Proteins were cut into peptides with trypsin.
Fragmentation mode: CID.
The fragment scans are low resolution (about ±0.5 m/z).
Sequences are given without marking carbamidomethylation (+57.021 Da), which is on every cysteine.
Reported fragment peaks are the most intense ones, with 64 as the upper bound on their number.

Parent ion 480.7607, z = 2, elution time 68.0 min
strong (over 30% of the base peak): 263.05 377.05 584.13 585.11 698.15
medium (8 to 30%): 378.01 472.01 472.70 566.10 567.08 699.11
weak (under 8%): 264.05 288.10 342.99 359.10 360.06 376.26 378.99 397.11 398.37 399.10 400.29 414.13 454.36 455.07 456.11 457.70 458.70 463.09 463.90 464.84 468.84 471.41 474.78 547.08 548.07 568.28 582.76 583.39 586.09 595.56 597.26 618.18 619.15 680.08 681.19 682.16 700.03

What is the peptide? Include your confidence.
QTLAGLNPF
Posterior probability: 98%
Alternative assignments: none found

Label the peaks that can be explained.
263.05  y2
377.05  y3
547.08  y5
584.13  b6
698.15  b7
359.10  y3-H2O
566.10  b6-H2O
680.08  b7-H2O
681.19  b7-NH3
472.70  parent-NH3++
378.01  y3 13C
548.07  y5 13C
585.11  b6 13C
682.16  b7-NH3 13C
699.11  b7 13C

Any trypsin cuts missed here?
None present.

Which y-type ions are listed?
y2, y3 and y5.

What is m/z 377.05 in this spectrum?
The peak at m/z 377.05 is assigned to y3, which represents the last 3 residues (NPF), charge 1+.

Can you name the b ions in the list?
b6 and b7.